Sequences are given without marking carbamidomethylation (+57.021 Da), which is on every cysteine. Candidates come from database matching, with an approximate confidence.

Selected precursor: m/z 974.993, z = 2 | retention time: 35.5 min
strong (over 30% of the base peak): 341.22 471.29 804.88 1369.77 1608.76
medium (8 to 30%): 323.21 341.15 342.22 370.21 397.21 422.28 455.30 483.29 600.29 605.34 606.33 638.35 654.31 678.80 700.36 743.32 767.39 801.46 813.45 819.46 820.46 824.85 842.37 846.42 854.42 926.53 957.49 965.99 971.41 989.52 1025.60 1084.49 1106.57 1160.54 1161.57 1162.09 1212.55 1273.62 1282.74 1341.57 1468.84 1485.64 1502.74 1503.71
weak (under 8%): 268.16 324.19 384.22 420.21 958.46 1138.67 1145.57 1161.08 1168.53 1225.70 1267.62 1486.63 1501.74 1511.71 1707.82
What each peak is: {"420.21": "y4", "654.31": "y6", "842.37": "y8", "971.41": "y9", "1084.49": "y10", "1212.55": "y12", "1341.57": "y13", "1511.71": "y15", "1608.76": "y16", "804.88": "y16^2+", "1707.82": "y17", "854.42": "y17^2+", "341.22": "b3", "323.21": "b3-H2O", "324.19": "b3-NH3", "965.99": "p-H2O^2+", "268.16": "int PGL", "397.21": "int PGLE"}
Best match: QIVPGLEGALEGMSFGESK, probability 0.99
Calculated monoisotopic mass: 1947.9612 Da; Bonds covered: 10 of 18; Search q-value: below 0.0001; Precursor neutral mass: 1947.971 Da; Order taken from the database: Q1-I2, G5-L6, G8-A9, G12-M13, S14-F15, G16-K19

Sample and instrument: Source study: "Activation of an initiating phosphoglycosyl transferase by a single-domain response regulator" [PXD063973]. Species of origin: Myxococcus xanthus DK 1622. Experimental condition: strain: DK1622 background; material: cells. The protease here was trypsin. The fragmentation method was HCD, and the measurements were made on Orbitrap Exploris 480.